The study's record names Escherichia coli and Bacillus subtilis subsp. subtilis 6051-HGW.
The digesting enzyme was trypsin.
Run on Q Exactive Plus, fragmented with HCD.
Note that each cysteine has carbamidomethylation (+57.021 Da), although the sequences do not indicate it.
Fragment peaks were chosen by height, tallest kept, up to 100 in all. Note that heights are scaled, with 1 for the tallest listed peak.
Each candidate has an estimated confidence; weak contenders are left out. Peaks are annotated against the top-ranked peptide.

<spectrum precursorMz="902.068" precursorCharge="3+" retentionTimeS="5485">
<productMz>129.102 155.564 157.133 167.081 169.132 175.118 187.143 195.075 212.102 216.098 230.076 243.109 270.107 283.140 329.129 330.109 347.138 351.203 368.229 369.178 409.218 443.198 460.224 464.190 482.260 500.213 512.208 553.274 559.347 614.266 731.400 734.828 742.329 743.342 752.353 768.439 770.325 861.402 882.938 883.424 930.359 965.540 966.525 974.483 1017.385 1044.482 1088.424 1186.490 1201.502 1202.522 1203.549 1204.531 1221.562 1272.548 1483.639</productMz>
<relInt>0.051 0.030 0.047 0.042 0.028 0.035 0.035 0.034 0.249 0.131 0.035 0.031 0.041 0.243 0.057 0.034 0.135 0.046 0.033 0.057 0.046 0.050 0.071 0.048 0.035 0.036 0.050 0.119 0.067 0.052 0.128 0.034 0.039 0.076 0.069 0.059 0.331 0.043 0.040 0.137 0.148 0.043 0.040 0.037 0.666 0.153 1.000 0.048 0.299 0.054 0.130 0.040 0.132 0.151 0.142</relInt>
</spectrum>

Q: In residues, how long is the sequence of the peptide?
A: The peptide is 26 residues long.

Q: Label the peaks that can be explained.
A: y1 +R (175.118), y3 +SF (409.218), y5 +GS (553.274), y7 +GC (770.325), y8 +C (930.359), y9 +S (1017.385), y10 +A (1088.424), y11 +I (1201.502), y12 +A (1272.548), y14 +PN (1483.639), y14(2+) (742.329), b2 +QS (216.098), b3 +M (347.138), b4 +L (460.224), b12 (1221.562), b3-H2O (329.129), b3-NH3 (330.109), b4-NH3 (443.198), b5-NH3 (500.213), b7-NH3 (614.266), b9-H2O (861.402), b10-H2O (974.483), b12-H2O (1203.549), b12-NH3 (1204.531), internal NP (212.102), internal DN (230.076), internal PNA (283.140)

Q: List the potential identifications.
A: QSMLGGGFTIDNPNAIASCGCGSSFR
Reliability: very strong
Other contenders: none